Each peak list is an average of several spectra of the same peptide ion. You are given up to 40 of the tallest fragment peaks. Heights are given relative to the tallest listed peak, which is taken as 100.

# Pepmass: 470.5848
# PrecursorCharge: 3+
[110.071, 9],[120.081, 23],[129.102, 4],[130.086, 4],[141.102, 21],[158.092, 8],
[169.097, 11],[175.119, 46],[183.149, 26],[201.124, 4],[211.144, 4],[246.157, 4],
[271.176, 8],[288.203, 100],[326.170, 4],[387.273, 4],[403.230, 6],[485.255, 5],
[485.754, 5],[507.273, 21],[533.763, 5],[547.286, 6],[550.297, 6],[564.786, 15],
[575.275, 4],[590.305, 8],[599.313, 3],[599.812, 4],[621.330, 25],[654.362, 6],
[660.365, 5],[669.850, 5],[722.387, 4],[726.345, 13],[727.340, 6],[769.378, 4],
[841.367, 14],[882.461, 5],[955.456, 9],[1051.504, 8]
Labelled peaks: y2 288.203; y1 175.119; int PI-CO 183.149; y5 621.330; Imm-F 120.081; a2 141.102; y10^2 564.786; b2 169.097; y1-NH3 158.092; y2-NH3 271.176; y4 550.297; y3 403.230; a6 547.286; y12^2 669.850; y6 722.387; int PI 211.144; b6 575.275
Rank 1: APIDGVITAFDLR with a sodium ion in place of a proton (+21.982 Da) (unlocalised) (prob. 99%)
Source protein: Cation efflux system protein CusB (cusB, P77239)

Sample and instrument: Organism of origin: Escherichia coli. Fragmentation mode: HCD.